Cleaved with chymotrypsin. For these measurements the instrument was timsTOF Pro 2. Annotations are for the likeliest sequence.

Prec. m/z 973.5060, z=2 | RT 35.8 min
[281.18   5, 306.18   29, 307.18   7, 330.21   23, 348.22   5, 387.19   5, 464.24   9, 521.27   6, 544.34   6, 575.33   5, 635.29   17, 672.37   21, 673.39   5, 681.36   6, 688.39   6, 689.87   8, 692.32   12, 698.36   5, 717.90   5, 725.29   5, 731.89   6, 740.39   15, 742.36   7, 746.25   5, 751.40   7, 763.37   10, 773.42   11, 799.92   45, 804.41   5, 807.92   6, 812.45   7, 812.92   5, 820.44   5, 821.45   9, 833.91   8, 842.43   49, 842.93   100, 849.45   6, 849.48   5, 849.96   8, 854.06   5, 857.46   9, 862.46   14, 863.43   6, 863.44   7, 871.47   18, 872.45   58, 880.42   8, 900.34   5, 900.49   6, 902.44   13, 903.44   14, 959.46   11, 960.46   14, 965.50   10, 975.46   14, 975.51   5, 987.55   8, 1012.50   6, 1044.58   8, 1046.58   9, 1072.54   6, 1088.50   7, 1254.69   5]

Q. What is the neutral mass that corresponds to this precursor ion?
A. Computed: 1944.997 Da. Method: (m/z − 1.00728) × 2.

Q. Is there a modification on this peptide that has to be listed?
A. No modification to report.

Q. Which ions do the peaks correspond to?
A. 635.29 (y_6); 692.32 (y_7); 902.44 (y_9); 959.46 (y_10); 1072.54 (y_11); 751.40 (y_15++); 799.92 (y_16++); 849.45 (y_17++); 987.55 (b_9); 1044.58 (b_10); 1254.69 (b_12); 871.47 (b_18++); 742.36 (y_15-H2O++); 857.46 (b_8-NH3); 812.45 (b_17-NH3++); 862.46 (b_18-H2O++); 849.96 (y_17++ M+1); 903.44 (y_9 M+1); 960.46 (y_10 M+1)

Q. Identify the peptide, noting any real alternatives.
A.
  FTVPVSRSLGPLGGGSQTW | firm, 99%

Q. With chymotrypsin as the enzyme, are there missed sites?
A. The missed-cleavage count is 3, with no cut after F1, L9 and L12.